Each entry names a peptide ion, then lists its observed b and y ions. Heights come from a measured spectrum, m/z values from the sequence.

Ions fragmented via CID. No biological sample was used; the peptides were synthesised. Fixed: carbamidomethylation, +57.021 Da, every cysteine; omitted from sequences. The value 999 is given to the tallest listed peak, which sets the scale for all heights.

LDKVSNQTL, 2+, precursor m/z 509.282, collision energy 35
229.118 <161> = b2
233.150 <451> = y2
357.213 <258> = b3
361.208 <161> = y3
393.211 <97> = b7²⁺
395.227 <64> = y7²⁺
443.735 <999> = b8²⁺
452.740 <193> = y8²⁺
456.282 <516> = b4
475.251 <419> = y4
543.314 <580> = b5
562.283 <226> = y5
657.357 <322> = b6
661.352 <322> = y6
785.415 <677> = b7
789.446 <451> = y7
886.463 <451> = b8
904.473 <129> = y8

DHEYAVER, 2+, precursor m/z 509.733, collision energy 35
175.119 <90> = y1
253.093 <629> = b2
273.103 <20> = b4²⁺
304.162 <50> = y2
382.136 <360> = b3
403.230 <90> = y3
422.677 <10> = b7²⁺
452.220 <759> = y7²⁺
474.267 <310> = y4
545.199 <80> = b4
616.236 <70> = b5
637.330 <729> = y5
715.305 <90> = b6
766.373 <999> = y6
844.347 <70> = b7

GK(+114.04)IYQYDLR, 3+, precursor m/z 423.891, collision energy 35
175.119 <30> = y1
283.650 <170> = y4²⁺
288.203 <350> = y2
300.167 <100> = b2
347.680 <120> = y5²⁺
352.690 <579> = b5²⁺
403.230 <460> = y3
413.251 <300> = b3
429.211 <10> = y6²⁺
434.222 <90> = b6²⁺
485.753 <150> = y7²⁺
491.735 <100> = b7²⁺
548.277 <40> = b8²⁺
566.293 <999> = y4
576.314 <140> = b4
606.822 <50> = y8²⁺
694.352 <130> = y5
704.373 <140> = b5

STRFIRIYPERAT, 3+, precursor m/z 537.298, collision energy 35
287.153 <91> = y5²⁺
345.188 <91> = b3
347.204 <182> = y3
381.224 <681> = b6²⁺
437.767 <91> = b7²⁺
476.246 <91> = y4
492.257 <227> = b4
503.277 <136> = y8²⁺
519.298 <545> = b8²⁺
559.819 <136> = y9²⁺
573.299 <999> = y5
605.341 <91> = b5
632.346 <817> = b10²⁺
633.354 <545> = y10²⁺
736.362 <272> = y6
745.915 <91> = b12²⁺
849.446 <272> = y7

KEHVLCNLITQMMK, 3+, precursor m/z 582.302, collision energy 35
258.145 <20> = b2
278.153 <30> = y2
304.182 <20> = b5²⁺
319.654 <30> = y5²⁺
376.196 <50> = y6²⁺
384.197 <90> = b6²⁺
395.204 <60> = b3
409.194 <60> = y3
432.738 <140> = y7²⁺
441.219 <170> = b7²⁺
489.759 <220> = y8²⁺
494.272 <100> = b4
497.761 <799> = b8²⁺
537.252 <150> = y4
554.303 <719> = b9²⁺
569.774 <190> = y9²⁺
604.826 <60> = b10²⁺
607.356 <100> = b5
626.317 <60> = y10²⁺
638.300 <999> = y5
668.856 <70> = b11²⁺
675.851 <40> = y11²⁺
734.376 <130> = b12²⁺
744.380 <80> = y12²⁺
751.384 <949> = y6
767.387 <50> = b6
799.896 <190> = b13²⁺
808.901 <40> = y13²⁺
864.468 <140> = y7
881.430 <70> = b7
978.511 <90> = y8
994.514 <90> = b8
1107.598 <10> = b9
1138.542 <20> = y9

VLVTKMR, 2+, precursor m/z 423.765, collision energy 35
175.119 <20> = y1
213.160 <370> = b2
268.155 <20> = y4²⁺
306.159 <110> = y2
312.228 <60> = b3
317.689 <679> = y5²⁺
374.231 <450> = y6²⁺
413.276 <30> = b4
434.254 <150> = y3
535.302 <599> = y4
541.371 <10> = b5
634.370 <999> = y5
672.411 <20> = b6
747.455 <40> = y6

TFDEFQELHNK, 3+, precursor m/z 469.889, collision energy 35
249.123 <80> = b2
458.238 <40> = y7²⁺
522.759 <40> = y8²⁺
580.273 <999> = y9²⁺
640.341 <20> = y5
653.807 <80> = y10²⁺

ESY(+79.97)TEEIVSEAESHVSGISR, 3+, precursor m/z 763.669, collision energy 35
262.151 <10> = y2
378.212 <20> = y7²⁺
421.728 <30> = y8²⁺
432.257 <30> = y4
486.249 <60> = y9²⁺
519.289 <50> = y5
521.767 <140> = y10²⁺
561.159 <20> = b4
586.289 <110> = y11²⁺
618.357 <40> = y6
629.805 <669> = y12²⁺
679.339 <999> = y13²⁺
690.202 <30> = b5
735.881 <569> = y14²⁺
755.416 <50> = y7
800.402 <210> = y15²⁺
819.244 <10> = b6
836.325 <10> = b14²⁺
842.448 <10> = y8
864.924 <230> = y16²⁺
885.859 <20> = b15²⁺
915.447 <330> = y17²⁺
932.328 <40> = b7
971.490 <60> = y9
1014.428 <80> = b18²⁺
1031.397 <20> = b8
1036.962 <70> = y18²⁺
1042.528 <10> = y10
1057.944 <10> = b19²⁺
1080.478 <20> = y19²⁺
1118.429 <10> = b9
1171.570 <20> = y11

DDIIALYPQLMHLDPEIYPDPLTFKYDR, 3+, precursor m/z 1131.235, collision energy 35
344.145 <20> = b3
415.214 <20> = y6²⁺
457.229 <20> = b4
520.282 <100> = y8²⁺
528.266 <70> = b5
626.322 <60> = y10²⁺
641.350 <70> = b6
707.854 <70> = y11²⁺
728.373 <20> = y5
764.396 <20> = y12²⁺
804.414 <60> = b7
829.420 <40> = y6
877.443 <380> = y14²⁺
932.961 <30> = b16²⁺
934.957 <20> = y15²⁺
942.504 <20> = y7
989.503 <30> = b17²⁺
991.499 <20> = y16²⁺
1039.557 <290> = y8
1060.028 <40> = y17²⁺
1071.035 <20> = b18²⁺
1119.561 <10> = b19²⁺
1154.584 <20> = y9
1182.091 <50> = y19²⁺
1246.120 <20> = y20²⁺
1251.637 <200> = y10
1294.646 <999> = y21²⁺
1376.178 <519> = y22²⁺
1410.709 <20> = b12
1414.700 <70> = y11
1432.720 <270> = y23²⁺
1468.239 <290> = y24²⁺
1470.249 <30> = b25²⁺
1523.793 <20> = b13
1524.781 <90> = y25²⁺
1527.784 <20> = y12
1551.780 <10> = b26²⁺
1609.294 <30> = b27²⁺
1638.820 <130> = b14
1753.880 <150> = y14
1977.999 <20> = b17

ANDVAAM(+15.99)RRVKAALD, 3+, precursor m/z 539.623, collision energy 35
186.087 <147> = b2
247.129 <88> = y2
301.114 <264> = b3
400.183 <59> = b4
423.200 <29> = b8²⁺
464.788 <206> = y8²⁺
501.251 <411> = b9²⁺
517.298 <118> = y5
609.343 <323> = y11²⁺
614.833 <118> = b11²⁺
616.366 <59> = y6
650.351 <999> = b12²⁺
658.877 <705> = y12²⁺
685.870 <558> = b13²⁺
689.292 <59> = b7
716.390 <500> = y13²⁺
742.412 <823> = b14²⁺
773.412 <294> = y14²⁺

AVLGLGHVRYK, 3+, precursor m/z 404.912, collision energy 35
171.113 <110> = b2
284.197 <20> = b3
380.217 <20> = y6²⁺
436.759 <20> = y7²⁺
465.269 <240> = y8²⁺
521.811 <999> = y9²⁺
565.346 <20> = y4
571.346 <30> = y10²⁺

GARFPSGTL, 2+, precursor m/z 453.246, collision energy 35
132.102 <40> = y1
233.150 <70> = y2
285.167 <60> = b3
290.171 <20> = y3
387.698 <999> = b8²⁺
389.216 <20> = y7²⁺
432.235 <120> = b4
474.256 <110> = y5
529.288 <30> = b5
616.320 <100> = b6
621.324 <50> = y6
673.342 <120> = b7
774.389 <290> = b8
777.425 <30> = y7

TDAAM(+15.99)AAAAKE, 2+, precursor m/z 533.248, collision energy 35
217.082 <220> = b2
276.155 <609> = y2
288.119 <140> = b3
347.193 <260> = y3
354.173 <20> = y7²⁺
359.156 <70> = b4
389.692 <40> = y8²⁺
418.230 <400> = y4
425.210 <260> = y9²⁺
459.721 <300> = b10²⁺
482.724 <60> = y10²⁺
489.267 <290> = y5
506.192 <120> = b5
560.304 <190> = y6
577.229 <70> = b6
648.266 <190> = b7
707.339 <260> = y7
719.303 <270> = b8
778.376 <200> = y8
790.340 <999> = b9
849.413 <549> = y9
918.435 <320> = b10

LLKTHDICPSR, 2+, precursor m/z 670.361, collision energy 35
227.175 <10> = b2
355.270 <60> = b3
359.204 <120> = y3
442.706 <110> = y7²⁺
456.318 <180> = b4
493.230 <140> = y8²⁺
519.234 <250> = y4
539.789 <20> = b9²⁺
557.277 <999> = y9²⁺
593.377 <100> = b5
613.819 <230> = y10²⁺
632.318 <500> = y5
708.404 <230> = b6
747.345 <380> = y6
821.488 <130> = b7
884.404 <769> = y7
981.519 <110> = b8
985.452 <839> = y8
1113.547 <120> = y9
1165.603 <20> = b10